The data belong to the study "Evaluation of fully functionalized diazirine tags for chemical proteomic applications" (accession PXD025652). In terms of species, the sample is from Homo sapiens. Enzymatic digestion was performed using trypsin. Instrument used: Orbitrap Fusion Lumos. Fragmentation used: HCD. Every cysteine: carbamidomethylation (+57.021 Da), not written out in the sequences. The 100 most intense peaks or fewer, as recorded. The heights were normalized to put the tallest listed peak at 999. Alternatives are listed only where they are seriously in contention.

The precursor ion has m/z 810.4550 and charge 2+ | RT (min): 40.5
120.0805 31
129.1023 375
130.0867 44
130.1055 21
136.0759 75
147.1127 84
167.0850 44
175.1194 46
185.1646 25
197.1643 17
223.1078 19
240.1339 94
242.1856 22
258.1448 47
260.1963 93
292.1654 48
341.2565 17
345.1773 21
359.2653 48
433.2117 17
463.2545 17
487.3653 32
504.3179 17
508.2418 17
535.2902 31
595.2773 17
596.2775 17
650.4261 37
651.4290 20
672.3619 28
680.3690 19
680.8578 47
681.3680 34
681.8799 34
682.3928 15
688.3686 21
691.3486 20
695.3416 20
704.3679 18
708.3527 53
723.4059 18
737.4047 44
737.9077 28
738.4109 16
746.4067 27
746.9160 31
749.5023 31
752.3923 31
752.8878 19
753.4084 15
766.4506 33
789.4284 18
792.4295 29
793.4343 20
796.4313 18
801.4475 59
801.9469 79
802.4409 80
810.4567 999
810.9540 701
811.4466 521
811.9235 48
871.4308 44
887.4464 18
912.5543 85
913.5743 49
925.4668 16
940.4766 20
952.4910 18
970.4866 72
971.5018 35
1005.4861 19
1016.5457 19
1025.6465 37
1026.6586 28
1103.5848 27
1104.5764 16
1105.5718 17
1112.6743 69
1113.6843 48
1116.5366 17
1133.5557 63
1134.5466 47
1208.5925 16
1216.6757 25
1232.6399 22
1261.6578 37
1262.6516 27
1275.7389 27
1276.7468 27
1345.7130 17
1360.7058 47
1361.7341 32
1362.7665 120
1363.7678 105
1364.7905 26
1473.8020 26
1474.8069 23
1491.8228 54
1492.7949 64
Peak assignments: y1 = 147.1127, y2 = 260.1963, y3 = 359.2653, y4 = 487.3653, y5 = 650.4261, y6 = 749.5023, y7 = 912.5543, y8 = 1025.6465, y9 = 1112.6743, y10 = 1275.7389, y11 = 1362.7665, y11(2+) = 681.8799, y12 = 1491.8228, y12(2+) = 746.4067, b2 = 258.1448, b3 = 345.1773, b4 = 508.2418, b5 = 595.2773, b6 = 708.3527, b7 = 871.4308, b8 = 970.4866, b9 = 1133.5557, b10 = 1261.6578, b11 = 1360.7058, b11(2+) = 680.8578, b12 = 1473.8020, b12(2+) = 737.4047, y1-H2O = 129.1023, y1-NH3 = 130.0867, y2-H2O = 242.1856, y3-H2O = 341.2565, b2-H2O = 240.1339, b8-H2O = 952.4910, b9-NH3 = 1116.5366, b11-NH3(2+) = 672.3619, precursor-H2O(2+) = 801.4475, precursor-NH3(2+) = 801.9469, precursor(2+) = 810.4567, internal YK = 292.1654, internal SIYV = 463.2545, internal YKVL = 504.3179, Y immonium = 136.0759, y1-H2O isotope = 130.1055, y5 isotope = 651.4290, b12(2+) isotope = 737.9077, b12(2+) 2nd isotope = 738.4109, precursor(2+) isotope = 810.9540, y8 isotope = 1026.6586, y9 isotope = 1113.6843, b10 isotope = 1262.6516, y10 isotope = 1276.7468, y11 isotope = 1363.7678, b12 isotope = 1474.8069
Leading candidate: KESYSIYVYKVLK
Certainty: 99%
Modifications: none
Chemical formula: C78H122N16O21
Monoisotopic mass: 1618.8970 Da
Error: -1.0 ppm
Bond coverage: 12 of 12
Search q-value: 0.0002
Precursor neutral mass: 1618.895 Da